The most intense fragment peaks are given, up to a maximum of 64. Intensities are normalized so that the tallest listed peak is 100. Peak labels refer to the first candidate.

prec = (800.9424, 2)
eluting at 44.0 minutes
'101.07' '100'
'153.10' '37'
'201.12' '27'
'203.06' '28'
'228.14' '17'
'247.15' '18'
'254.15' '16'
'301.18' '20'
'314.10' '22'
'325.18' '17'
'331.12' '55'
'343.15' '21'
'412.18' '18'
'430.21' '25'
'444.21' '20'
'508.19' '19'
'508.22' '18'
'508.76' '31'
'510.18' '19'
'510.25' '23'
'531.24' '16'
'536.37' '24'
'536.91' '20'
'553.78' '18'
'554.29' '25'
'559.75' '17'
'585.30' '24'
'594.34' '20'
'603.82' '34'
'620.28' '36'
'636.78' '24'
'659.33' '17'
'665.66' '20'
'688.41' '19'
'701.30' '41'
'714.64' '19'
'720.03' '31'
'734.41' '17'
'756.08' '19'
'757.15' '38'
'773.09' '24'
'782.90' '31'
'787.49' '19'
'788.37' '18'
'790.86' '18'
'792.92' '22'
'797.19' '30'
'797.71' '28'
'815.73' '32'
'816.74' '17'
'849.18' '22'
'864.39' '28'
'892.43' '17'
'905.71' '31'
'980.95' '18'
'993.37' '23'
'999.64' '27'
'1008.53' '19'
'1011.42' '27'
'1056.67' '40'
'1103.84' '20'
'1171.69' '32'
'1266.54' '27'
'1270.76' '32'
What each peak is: -
Interpretation: none found

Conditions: Derived from Homo sapiens. The sample: strain: HepaRG; material: differentiated HepaRG cells. The protease used was trypsin. Measured on 6550 iFunnel Q-TOF LC/MS.